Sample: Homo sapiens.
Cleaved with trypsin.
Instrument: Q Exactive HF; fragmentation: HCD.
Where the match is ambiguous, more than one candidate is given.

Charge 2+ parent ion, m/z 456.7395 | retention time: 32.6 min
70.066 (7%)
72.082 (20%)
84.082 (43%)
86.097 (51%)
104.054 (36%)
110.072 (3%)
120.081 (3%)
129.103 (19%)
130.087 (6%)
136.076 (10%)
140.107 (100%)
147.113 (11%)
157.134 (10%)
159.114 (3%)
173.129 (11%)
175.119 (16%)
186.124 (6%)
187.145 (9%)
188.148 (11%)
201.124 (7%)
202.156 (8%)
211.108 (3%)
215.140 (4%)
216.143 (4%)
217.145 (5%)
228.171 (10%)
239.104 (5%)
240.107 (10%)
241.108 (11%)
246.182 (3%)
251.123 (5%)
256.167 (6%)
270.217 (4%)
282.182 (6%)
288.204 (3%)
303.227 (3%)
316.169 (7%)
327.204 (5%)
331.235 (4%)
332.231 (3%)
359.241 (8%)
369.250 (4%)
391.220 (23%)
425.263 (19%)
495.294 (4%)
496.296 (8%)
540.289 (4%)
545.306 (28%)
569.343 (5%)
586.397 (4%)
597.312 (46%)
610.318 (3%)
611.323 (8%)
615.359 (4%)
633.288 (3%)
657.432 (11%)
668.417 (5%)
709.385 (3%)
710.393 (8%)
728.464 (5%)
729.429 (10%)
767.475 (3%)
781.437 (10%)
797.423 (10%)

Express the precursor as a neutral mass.
911.464 Da, where the mass equals 2 times (m/z − 1.00728).

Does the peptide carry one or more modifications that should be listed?
Yes, list propionylation on K2.

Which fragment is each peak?
mz,ion
175.119,y1
288.204,y2
425.263,y3
540.289,y4
597.312,y5
781.437,y6
391.220,y6^2+
316.169,b2
86.097,imm. L/I
104.054,imm. M
110.072,imm. H

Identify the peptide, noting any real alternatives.
#1 MK(+56.03)GDHLR: 0.90

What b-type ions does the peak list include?
b2.

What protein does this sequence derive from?
m7GpppX diphosphatase (DCPS, Q96C86), residues 258 to 264.

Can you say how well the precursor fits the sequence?
Expected m/z 456.7396; deviation -0.3 ppm.

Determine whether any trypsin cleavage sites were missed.
No missed sites.